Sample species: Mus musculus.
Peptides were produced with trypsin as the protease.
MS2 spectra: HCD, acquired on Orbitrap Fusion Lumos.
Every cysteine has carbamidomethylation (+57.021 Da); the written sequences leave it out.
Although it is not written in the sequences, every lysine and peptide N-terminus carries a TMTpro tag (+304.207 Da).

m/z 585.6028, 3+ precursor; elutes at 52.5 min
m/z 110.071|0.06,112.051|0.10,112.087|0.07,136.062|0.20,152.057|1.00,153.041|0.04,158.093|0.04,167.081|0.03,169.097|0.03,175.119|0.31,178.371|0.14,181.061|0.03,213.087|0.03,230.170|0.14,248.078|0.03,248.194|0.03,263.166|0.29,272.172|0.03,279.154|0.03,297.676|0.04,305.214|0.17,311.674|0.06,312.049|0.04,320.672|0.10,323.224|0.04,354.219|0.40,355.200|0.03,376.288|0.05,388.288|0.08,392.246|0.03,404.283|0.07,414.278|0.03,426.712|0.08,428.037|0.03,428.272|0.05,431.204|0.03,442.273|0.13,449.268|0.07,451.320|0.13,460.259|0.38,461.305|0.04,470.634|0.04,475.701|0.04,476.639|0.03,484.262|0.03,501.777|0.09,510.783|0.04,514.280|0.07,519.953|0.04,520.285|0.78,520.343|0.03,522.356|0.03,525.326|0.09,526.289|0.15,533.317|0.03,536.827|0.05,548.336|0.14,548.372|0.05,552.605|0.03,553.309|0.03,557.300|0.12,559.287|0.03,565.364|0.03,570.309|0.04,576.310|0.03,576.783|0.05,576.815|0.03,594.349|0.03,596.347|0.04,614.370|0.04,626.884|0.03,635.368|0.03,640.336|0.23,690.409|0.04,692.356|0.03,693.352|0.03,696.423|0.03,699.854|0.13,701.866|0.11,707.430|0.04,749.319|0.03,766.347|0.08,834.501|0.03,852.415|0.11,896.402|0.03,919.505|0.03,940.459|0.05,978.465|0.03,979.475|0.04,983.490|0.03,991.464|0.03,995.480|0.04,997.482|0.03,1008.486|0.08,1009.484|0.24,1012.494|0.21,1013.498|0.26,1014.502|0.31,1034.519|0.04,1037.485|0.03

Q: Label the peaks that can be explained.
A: 175.119 (y1), 428.272 (y3), 525.326 (y4), 263.166 (y4(2+)), 442.273 (b1), 557.300 (b2), 279.154 (b2(2+)), 475.701 (b5(2+)), 158.093 (y1-17), 594.349 (y5-98), 297.676 (y5-98(2+)), 707.430 (y6-98), 354.219 (y6-98(2+)), 919.505 (y8-98), 460.259 (y8-98(2+)), 640.336 (b3-98), 320.672 (b3-98(2+)), 852.415 (b5-98), 426.712 (b5-98(2+)), 414.278 (a1), 110.071 (Imm-H), 112.087 (Imm-R-17), 305.214 (tag ion)

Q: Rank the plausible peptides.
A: HDT(+79.97)PDLS(+79.97)PPRR (99%)